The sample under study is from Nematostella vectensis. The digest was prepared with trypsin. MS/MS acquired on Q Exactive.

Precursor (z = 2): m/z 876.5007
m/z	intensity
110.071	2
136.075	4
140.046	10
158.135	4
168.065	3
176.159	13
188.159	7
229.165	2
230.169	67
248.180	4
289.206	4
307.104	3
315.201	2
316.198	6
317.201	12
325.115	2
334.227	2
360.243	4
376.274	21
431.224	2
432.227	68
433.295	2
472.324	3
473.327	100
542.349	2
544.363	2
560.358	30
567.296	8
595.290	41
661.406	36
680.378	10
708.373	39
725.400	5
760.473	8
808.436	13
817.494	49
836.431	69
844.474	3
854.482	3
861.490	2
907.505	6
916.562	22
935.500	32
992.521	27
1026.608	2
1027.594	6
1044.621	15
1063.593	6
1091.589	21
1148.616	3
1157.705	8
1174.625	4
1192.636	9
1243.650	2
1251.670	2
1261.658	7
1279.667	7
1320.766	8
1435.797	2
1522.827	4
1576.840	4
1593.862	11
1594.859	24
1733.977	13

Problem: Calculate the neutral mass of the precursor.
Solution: 1750.987 Da, found by subtracting 1.00728 from the m/z and multiplying the difference by 2.

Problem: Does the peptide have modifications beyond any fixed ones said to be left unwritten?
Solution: Yes, this peptide has a TMT 6/10/11-plex tag on the N-terminus and a TMT 6/10/11-plex tag on K12.

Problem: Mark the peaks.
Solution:
ion	m/z
y1	376.27
y2	473.33
y3	560.36
y4	661.41
y5	760.47
y6	817.49
y7	916.56
y8	1044.62
y9	1157.71
y10	1320.77
y11	1435.80
b1	317.20
b2	432.23
b3	595.29
b4	708.37
b5	836.43
b6	935.50
b7	992.52
b8	1091.59
b9	1192.64
b10	1279.67
y3-18	542.35
y8-18	1026.61
y8-17	1027.59
b9-18	1174.63
b10-18	1261.66
a1	289.21
a3	567.30
a4	680.38
a5	808.44
a6	907.51
a8	1063.59
a10	1251.67
imm Y	136.08
tag ion	230.17

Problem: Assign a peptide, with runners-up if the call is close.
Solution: (tmt)-SDYLQVGVTSPK(tmt)
How sure: 99%
Other candidates: -